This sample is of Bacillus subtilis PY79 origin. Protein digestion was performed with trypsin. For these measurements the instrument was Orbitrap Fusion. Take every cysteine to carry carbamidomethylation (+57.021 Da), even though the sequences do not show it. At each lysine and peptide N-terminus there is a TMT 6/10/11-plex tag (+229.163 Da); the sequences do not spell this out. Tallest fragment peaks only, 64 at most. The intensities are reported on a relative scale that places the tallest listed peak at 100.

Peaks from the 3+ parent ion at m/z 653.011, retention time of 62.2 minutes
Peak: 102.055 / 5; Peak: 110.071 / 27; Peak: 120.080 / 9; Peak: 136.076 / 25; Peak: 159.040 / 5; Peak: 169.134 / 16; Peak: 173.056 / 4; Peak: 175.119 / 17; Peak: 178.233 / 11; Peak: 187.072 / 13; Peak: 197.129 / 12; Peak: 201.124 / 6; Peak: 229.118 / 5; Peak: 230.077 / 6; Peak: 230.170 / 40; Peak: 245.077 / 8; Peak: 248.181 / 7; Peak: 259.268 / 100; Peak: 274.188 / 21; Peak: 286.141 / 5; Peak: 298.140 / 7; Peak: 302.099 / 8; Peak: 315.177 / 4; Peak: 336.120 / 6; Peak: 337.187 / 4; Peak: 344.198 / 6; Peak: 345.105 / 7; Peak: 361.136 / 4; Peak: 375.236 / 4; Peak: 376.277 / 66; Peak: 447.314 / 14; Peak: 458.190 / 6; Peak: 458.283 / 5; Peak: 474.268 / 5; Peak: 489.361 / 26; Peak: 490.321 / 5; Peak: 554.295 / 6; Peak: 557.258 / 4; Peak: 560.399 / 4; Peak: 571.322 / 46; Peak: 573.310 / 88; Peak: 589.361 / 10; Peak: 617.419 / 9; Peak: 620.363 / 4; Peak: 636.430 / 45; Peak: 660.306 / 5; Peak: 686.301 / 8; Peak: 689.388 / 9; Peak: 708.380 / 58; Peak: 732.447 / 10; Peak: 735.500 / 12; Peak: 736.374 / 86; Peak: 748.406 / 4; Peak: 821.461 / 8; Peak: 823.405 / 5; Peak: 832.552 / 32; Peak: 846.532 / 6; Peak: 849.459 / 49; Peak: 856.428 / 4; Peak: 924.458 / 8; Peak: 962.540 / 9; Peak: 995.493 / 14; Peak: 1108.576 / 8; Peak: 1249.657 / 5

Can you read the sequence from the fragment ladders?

Charge 3+ and m/z 653.011 put the neutral mass of the precursor at 1956.011 Da.

y ladder as read from the C-terminus, with water plus a proton (19.018) as the base:
y1 175.119: +156.101 = R
y2 274.188: +99.069 = V
y4 474.268: +200.080 = a gap that fits A + E (order open)
y5 571.322: +97.054 = P
y6 708.380: +137.058 = H
y7 823.405: +115.025 = D
y8 924.458: +101.053 = T
y9 995.493: +71.035 = A
y10 1108.576: +113.083 = L/I
Delta (MH+ - last y): 848.44 = an unread stretch

The b series is read from the N-terminus and starts from a proton (1.007):
b2 458.283: +457.276 = a gap that fits D + L/I, or E + V, or M + P, after taking off the terminal +229.16 (order open)
b3 573.310: +115.027 = D
b4 736.374: +163.064 = Y
b5 849.459: +113.085 = L/I
b6 962.540: +113.081 = L/I
b? 1249.657: +287.117 = a gap that fits T + W (order open)

From these steps alone: <gap 457.276>DYLLATDHP<gap 200.080>VR. L is written for L/I.

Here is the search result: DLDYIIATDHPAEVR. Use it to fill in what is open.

457.276 = (+229.16)-DL (calculated 457.274)
200.080 = AE (calculated 200.080)
Its calculated mass is 1956.016 Da, and the precursor gives 1956.011.

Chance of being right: 99%
Fragment ions: 102.055 (Imm-E), 110.071 (Imm-H), 136.076 (Imm-Y), 175.119 (y1), 201.124 (internal LD-CO), 229.118 (internal LD), 230.170 (tag ion), 274.188 (y2), 298.140 (internal PAE), 458.283 (b2), 474.268 (y4), 554.295 (y5-NH3), 571.322 (y5), 573.310 (b3), 708.380 (y6), 736.374 (b4), 821.461 (a5), 823.405 (y7), 849.459 (b5), 924.458 (y8), 962.540 (b6), 995.493 (y9), 1108.576 (y10), 1249.657 (b9)